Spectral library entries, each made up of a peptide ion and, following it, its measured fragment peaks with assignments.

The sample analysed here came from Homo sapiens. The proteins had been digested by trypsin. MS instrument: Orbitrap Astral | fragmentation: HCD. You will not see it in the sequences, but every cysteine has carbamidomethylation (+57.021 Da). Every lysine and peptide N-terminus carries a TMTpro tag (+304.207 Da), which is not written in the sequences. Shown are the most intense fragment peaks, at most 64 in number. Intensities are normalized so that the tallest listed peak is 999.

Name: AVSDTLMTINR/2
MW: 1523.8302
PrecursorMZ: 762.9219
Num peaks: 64
112.087 163 imm. R-NH3
154.158 92
157.061 117
175.119 489 y1
215.138 146
230.169 119
232.175 107
234.184 99
240.109 100
255.114 104
272.135 104 y2-NH3
376.252 234 b1
385.219 146 y3-NH3
389.714 185
419.257 144
446.258 228
475.315 241 b2
488.266 233
502.198 106
503.290 188 y4
532.337 281
535.798 88
637.874 154
641.308 102
645.422 345
653.802 125
661.318 92
670.837 170
677.374 161 b4
716.845 154
719.364 126
734.431 165
750.447 97
831.435 120 y7-NH3
835.483 91
843.842 202
848.467 999 y7
851.366 254
862.475 94
873.493 99 b6-H2O
880.512 198
891.510 226 b6
896.473 106
908.827 119
938.424 239
950.507 101
1007.891 115
1050.527 361 y9
1166.429 131
1181.952 509
1194.616 102
1220.640 125
1320.675 158
1325.689 99
1352.708 296
1362.698 227
1362.815 105
1363.693 654
1366.713 162
1366.816 90
1367.708 184
1368.720 295
1369.715 738
1396.705 160
Confidence in the match: secure

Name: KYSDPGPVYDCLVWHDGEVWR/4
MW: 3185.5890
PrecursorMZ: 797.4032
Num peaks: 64
110.071 118 imm. H
120.081 64
136.075 215 imm. Y
155.081 69 int PG
159.092 241 imm. W
169.134 150
175.119 133 y1
196.060 71
269.166 90
279.096 61 int YD
300.133 72
323.216 99
351.202 92 int PGPV
436.257 85
449.708 159 y7++
450.311 70
451.323 65
451.927 64
460.265 75 y3
473.200 66
477.272 88
508.283 66
508.925 87
534.237 83 y8-NH3++
542.752 62 y8++
551.822 999 b4++
590.274 61
590.345 92
599.328 67
628.356 72
628.858 577 b6++
646.332 338 y5
647.349 78
647.410 63
715.674 86
726.920 412 b8++
753.408 157
761.357 362 y6
764.379 60
784.113 73
787.813 69
793.349 121
808.451 197 b9++
865.959 282 b10++
873.445 88
898.413 373 y7
900.477 74
914.485 80
916.451 102
931.982 103
945.976 77 b11++
973.954 67
989.120 269
1002.514 69 b12++
1051.104 85
1067.463 65 y8-NH3
1084.494 301 y8
1102.643 96 b4
1117.604 62
1183.558 181 y9
1206.018 77
1343.698 107
1364.753 71
1571.724 104 y12
Confidence in the match: secure